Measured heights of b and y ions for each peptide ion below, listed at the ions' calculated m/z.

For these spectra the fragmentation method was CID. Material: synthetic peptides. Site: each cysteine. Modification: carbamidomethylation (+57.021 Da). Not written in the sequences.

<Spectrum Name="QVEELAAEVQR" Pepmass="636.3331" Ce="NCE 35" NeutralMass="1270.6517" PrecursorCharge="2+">
<mz>228.134 303.178 357.177 402.246 458.248 486.219 522.770 531.289 572.304 599.304 602.326 670.341 673.363 741.378 786.447 870.420 915.489 969.489 1044.532 1097.547</mz>
<ab>6 15 4 31 2 7 3 55 2 16 89 16 100 13 28 10 16 8 37 5</ab>
<ion>"b2" "y2" "b3" "y3" "y8^2" "b4" "y9^2" "y4" "y10^2" "b5" "y5" "b6" "y6" "b7" "y7" "b8" "y8" "b9" "y9" "b10"</ion>
</Spectrum>

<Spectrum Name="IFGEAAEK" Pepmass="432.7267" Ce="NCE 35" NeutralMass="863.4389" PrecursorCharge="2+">
<mz>261.160 376.185 418.230 547.272 604.294 751.362</mz>
<ab>31 2 2 1 100 17</ab>
<ion>"b2" "y7^2" "y4" "y5" "y6" "y7"</ion>
</Spectrum>

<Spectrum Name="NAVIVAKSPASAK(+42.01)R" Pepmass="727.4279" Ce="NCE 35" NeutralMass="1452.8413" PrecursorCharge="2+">
<mz>285.156 345.224 379.711 398.240 416.262 443.759 476.285 479.277 497.308 503.294 519.801 528.812 555.319 568.345 574.331 585.354 634.888 640.372 670.406 671.383 696.440 758.416 783.472 886.510 951.562 957.548 1038.594 1056.616 1169.700 1279.737</mz>
<ab>28 2 1 18 2 2 1 1 15 3 1 7 1 15 2 20 10 2 6 55 7 100 25 48 1 57 2 43 21 3</ab>
<ion>"b3" "y2" "y7^2" "b4" "y3" "y8^2" "b10^2" "y9^2" "b5" "y4" "b11^2" "y10^2" "b12^2" "b6" "y5" "y11^2" "y12^2" "b13^2" "y13^2" "y6" "b7" "y7" "b8" "y8" "b10" "y9" "b11" "y10" "y11" "b13"</ion>
</Spectrum>

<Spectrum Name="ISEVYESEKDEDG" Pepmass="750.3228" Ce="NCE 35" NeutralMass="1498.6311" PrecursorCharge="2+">
<mz>330.166 429.234 435.136 563.231 585.743 590.772 592.298 650.265 655.293 692.273 693.781 712.807 721.340 779.305 808.372 908.348 937.415 1065.510 1071.411 1170.480 1180.537 1299.522 1309.579 1386.554</mz>
<ab>4 9 3 12 2 9 6 3 24 13 8 100 11 26 2 19 6 7 40 7 8 4 17 1</ab>
<ion>"b3" "b4" "y4" "y5" "y10^2" "b10^2" "b5" "y11^2" "b11^2" "y6" "y12^2" "b12^2" "b6" "y7" "b7" "y8" "b8" "b9" "y9" "y10" "b10" "y11" "b11" "y12"</ion>
</Spectrum>

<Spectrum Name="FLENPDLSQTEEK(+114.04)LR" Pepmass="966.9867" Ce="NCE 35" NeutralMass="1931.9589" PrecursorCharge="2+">
<mz>288.203 390.202 504.245 530.341 552.786 601.298 609.328 659.383 666.841 715.368 716.325 772.389 788.426 829.409 836.910 889.474 893.453 916.441 1017.532 1044.500 1104.564 1145.547 1217.648 1274.590 1332.675 1403.633 1429.728 1543.771 1645.770 1672.814 1758.854</mz>
<ab>3 3 16 14 1 1 2 22 2 41 14 45 18 17 19 36 8 8 25 6 88 4 27 4 11 5 100 9 5 4 8</ab>
<ion>"y2" "b3" "b4" "y3" "y8^2" "b5" "y9^2" "y4" "y10^2" "y11^2" "b6" "y12^2" "y5" "b7" "y13^2" "y6" "y14^2" "b8" "y7" "b9" "y8" "b10" "y9" "b11" "y10" "b12" "y11" "y12" "b13" "y13" "b14"</ion>
</Spectrum>

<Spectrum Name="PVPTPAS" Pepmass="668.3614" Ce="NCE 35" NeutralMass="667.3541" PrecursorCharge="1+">
<mz>197.128 274.140 375.187 395.229 472.240 563.319 571.309</mz>
<ab>2 39 1 15 100 7 3</ab>
<ion>"b2" "y3" "y4" "b4" "y5" "b6" "y6"</ion>
</Spectrum>

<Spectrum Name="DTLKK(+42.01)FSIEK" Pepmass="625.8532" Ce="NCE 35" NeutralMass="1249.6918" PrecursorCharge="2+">
<mz>217.082 276.155 312.174 330.166 389.239 397.226 431.737 458.261 461.274 476.271 488.279 517.816 552.800 568.340 775.435 793.445 862.467 921.540 975.551 1034.625 1104.594</mz>
<ab>2 10 6 4 7 2 3 5 18 19 1 39 3 100 17 56 7 26 16 7 22</ab>
<ion>"b2" "y2" "y5^2" "b3" "y3" "y6^2" "b7^2" "b4" "y7^2" "y4" "b8^2" "y8^2" "b9^2" "y9^2" "b6" "y6" "b7" "y7" "b8" "y8" "b9"</ion>
</Spectrum>

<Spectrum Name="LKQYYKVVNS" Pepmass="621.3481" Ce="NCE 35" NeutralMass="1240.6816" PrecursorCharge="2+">
<mz>220.093 242.186 319.161 370.245 412.737 418.230 462.271 500.759 511.805 533.308 546.325 564.806 568.827 696.372 709.388 824.466 872.451 923.535 1000.510 1022.603</mz>
<ab>17 37 5 33 3 3 5 5 20 92 37 33 65 20 27 13 67 25 100 60</ab>
<ion>"y2" "b2" "y3" "b3" "b6^2" "y4" "b7^2" "y8^2" "b8^2" "b4" "y5" "y9^2" "b9^2" "b5" "y6" "b6" "y7" "b7" "y8" "b8"</ion>
</Spectrum>